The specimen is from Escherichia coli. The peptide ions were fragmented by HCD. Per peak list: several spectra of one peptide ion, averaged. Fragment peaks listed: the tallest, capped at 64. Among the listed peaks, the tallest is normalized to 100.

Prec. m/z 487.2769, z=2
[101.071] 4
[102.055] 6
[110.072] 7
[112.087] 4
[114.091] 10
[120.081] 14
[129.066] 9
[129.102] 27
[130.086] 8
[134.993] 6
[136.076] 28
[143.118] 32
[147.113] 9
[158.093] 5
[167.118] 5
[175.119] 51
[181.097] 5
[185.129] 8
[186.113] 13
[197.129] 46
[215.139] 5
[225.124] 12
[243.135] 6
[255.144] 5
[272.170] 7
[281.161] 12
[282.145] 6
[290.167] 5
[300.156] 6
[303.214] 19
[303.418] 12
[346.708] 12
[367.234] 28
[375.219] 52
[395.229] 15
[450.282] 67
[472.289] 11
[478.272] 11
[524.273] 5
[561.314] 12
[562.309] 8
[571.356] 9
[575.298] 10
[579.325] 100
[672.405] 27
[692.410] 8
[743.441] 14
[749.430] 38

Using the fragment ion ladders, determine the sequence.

For the precursor at m/z 487.2769 in charge state 2+, the neutral mass is 972.539 Da.

y-ion ladder, read starting at the C-terminus, from H2O plus a proton (19.018):
y1 175.119: +156.101 = R
y2 303.214: +128.095 = K
y3 450.282: +147.068 = F
y4 579.325: +129.043 = E
y5 692.410: +113.085 = L/I
y6 749.430: +57.020 = G
MH+ exceeds the last y ion by 224.12, corresponding to unidentified residues

With a proton (1.007) as the starting point, the b ladder from the N-terminus reads:
b? 225.124: +224.117 = unidentified residues
b? 282.145: +57.021 = G
b? 395.229: +113.084 = L/I
b? 524.273: +129.044 = E
Gap between the last b ion and the whole peptide (MH+, less water): 431.26 = unidentified residues

These singly charged ions give only part of the sequence: <gap 224.117>GLEFKR. Mass does not tell L from I, so L stands for either.

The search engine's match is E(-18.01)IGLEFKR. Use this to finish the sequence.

Gap 224.117 -> E(-18.01)I (224.116)
Calculated mass 972.539 Da; observed 972.539 Da.

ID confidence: 99%
Peak annotations: y4 (579.325), y3 (450.282), y6^2+ (375.219), y1 (175.119), a2 (197.129), y6 (749.430), a4 (367.234), y2 (303.214), b4 (395.229), imm(F) (120.081), y4-H2O^2+ (281.161), y5^2+ (346.708), y4-H2O (561.314), b2 (225.124), precursor-H2O^2+ (478.272), y5 (692.410), y4-H2O isotope (562.309), imm(E) (102.055), b3 (282.145), internal GLE (300.156), internal LE (243.135), y1-NH3 (158.093), b5 (524.273), internal LE-CO (215.139), y4^2+ (290.167), imm(R-NH3) (112.087)